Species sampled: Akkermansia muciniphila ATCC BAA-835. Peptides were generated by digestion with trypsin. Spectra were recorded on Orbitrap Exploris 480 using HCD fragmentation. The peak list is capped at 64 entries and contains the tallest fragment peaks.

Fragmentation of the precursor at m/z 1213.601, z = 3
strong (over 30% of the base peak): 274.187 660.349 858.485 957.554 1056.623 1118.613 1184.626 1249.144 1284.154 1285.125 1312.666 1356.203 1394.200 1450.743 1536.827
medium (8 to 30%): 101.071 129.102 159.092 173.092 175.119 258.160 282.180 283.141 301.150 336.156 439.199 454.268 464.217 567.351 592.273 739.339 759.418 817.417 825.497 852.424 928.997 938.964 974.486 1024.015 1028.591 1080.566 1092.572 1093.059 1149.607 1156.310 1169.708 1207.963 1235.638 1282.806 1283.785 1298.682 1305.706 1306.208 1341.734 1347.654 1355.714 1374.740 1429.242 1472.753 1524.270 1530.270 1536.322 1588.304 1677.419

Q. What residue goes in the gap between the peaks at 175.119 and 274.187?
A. Gap: 99.068 | Match: valine (V) | Residue mass: 99.068

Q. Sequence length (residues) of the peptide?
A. 31 residues in total.

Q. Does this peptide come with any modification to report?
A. No.

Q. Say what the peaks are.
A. 1312.666 y(23)++; 1394.200 y(24)++; 1284.154 y(22)++; 274.187 y(2)+; 1450.743 y(25)++; 1524.270 y(26)++; 938.964 y(16)++; 817.417 y(7)+; 974.486 y(17)++; 173.092 b(2)+; 283.141 b(3)-H2O+; 1235.638 y(21)++; 739.339 b(6)+; 175.119 y(1)+; 336.156 y(6)-H2O++; 852.424 b(7)+; 301.150 b(3)+; 101.071 Q immonium; 1588.304 y(27)++; 1024.015 y(18)++; 592.273 b(5)+; 1080.566 y(19)++; 439.199 YQF internal; 464.217 b(4)+

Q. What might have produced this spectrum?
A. ATQYQFLYGPYFLVAPVYQETRADKEGNDVR
How sure: near certain

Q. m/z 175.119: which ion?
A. m/z: 175.119 | Ion: y(1)+ | Description: the last residue (R), charge 1+

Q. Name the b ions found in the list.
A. b2, b3, b4, b5, b6 and b7.

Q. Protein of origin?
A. Glycoside hydrolase family 31 (Amuc_1008, B2UQU9), residues 599 to 629.